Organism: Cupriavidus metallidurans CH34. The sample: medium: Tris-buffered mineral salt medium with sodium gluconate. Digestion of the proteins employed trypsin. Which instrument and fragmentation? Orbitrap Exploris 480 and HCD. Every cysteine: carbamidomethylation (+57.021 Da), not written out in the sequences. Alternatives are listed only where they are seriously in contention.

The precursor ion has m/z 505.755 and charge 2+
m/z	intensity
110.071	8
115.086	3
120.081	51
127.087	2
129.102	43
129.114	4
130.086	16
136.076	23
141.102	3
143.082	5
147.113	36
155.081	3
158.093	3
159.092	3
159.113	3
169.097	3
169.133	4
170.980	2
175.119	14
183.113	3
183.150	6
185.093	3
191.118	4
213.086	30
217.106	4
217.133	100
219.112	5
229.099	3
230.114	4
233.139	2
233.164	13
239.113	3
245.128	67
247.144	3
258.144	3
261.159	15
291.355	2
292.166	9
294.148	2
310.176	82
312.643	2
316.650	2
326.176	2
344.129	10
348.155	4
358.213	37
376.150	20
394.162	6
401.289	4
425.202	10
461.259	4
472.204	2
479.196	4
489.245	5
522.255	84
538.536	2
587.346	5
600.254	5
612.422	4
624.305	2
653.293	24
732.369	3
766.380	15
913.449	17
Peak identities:
m/z 147.11: y1
m/z 310.18: y2
m/z 425.20: y3
m/z 522.26: y4
m/z 653.29: y5
m/z 766.38: y6
m/z 913.45: y7
m/z 245.13: b2
m/z 358.21: b3
m/z 129.10: y1-H2O
m/z 130.09: y1-NH3
m/z 292.17: y2-H2O
m/z 217.13: a2
m/z 185.09: internal PD-CO
m/z 213.09: internal PD
m/z 229.10: internal MP
m/z 233.16: internal FL-CO
m/z 261.16: internal FL
m/z 344.13: internal MPD
m/z 376.15: internal PDY
m/z 120.08: imm(F)
m/z 136.08: imm(Y)
Leading candidate: PFLMPDYK - 0.99
Calculated mass: 1009.4943 Da
Explained intensity: 81%
Observed mass: 1009.495 Da
Cleavage: one end was not made by the enzyme
Order not fixed by the main ion series: none